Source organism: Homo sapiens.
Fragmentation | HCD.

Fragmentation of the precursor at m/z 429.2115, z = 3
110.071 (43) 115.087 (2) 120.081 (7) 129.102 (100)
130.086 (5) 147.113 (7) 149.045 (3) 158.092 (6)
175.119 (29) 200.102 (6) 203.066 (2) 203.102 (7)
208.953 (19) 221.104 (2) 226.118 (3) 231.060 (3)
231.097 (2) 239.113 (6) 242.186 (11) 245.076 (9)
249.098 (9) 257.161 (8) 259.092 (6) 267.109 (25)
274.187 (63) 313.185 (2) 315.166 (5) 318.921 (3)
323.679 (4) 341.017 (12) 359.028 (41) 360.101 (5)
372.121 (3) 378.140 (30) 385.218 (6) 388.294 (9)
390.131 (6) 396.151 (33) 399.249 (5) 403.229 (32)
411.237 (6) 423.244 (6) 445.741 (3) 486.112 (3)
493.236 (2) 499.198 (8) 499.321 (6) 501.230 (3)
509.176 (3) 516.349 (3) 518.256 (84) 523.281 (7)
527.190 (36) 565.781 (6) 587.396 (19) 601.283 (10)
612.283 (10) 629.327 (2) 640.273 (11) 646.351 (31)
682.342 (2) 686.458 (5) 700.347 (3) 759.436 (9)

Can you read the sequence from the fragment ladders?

The precursor has m/z 429.2115 and charge 3+, which gives a neutral mass of 1284.613 Da.

Reading the y ions from the C-terminus, with water plus a proton (19.018) as the start:
y1 175.119: +156.101 = R
y2 274.187: +99.068 = V
y3 403.229: +129.042 = E
y4 518.256: +115.027 = D
y5 646.351: +128.095 = K
y6 759.436: +113.085 = L/I
Step from the final y ion to the whole peptide (MH+): 526.18 = a gap, not read here

The b ions, taken from the N-terminus, build up from a proton (1.007):
b2 267.109: +266.102 = a gap consistent with E + H
b3 396.151: +129.042 = E
b4 527.190: +131.039 = M
b5 640.273: +113.083 = L/I

Reading, N- to C-terminus: <gap 266.102>EMLKDEVR (unresolved stretches are given as masses). L stands for leucine or isoleucine, which have the same mass.

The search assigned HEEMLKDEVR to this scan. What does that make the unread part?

HE weighs 266.102, for the gap of 266.102.
Peptide mass: 1284.613 Da (calculated).

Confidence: 0.99
Ion assignments: y1 = 175.119; y2 = 274.187; y3 = 403.229; y4 = 518.256; y5 = 646.351; y5++ = 323.679; y6 = 759.436; y7++ = 445.741; b2 = 267.109; b3 = 396.151; b4 = 527.190; b5 = 640.273; y1-NH3 = 158.092; y2-NH3 = 257.161; y3-H2O = 385.218; y4-NH3 = 501.230; y5-NH3 = 629.327; y5-NH3++ = 315.166; y9-H2O++ = 565.781; b2-H2O = 249.098; b3-H2O = 378.140; b4-H2O = 509.176; a2 = 239.113; a4 = 499.198; a5 = 612.283; int. EE-CO = 231.097; int. LK = 242.186; int. DE = 245.076; int. EE = 259.092; int. EEM-H2O = 372.121; int. EEM = 390.131; imm H = 110.071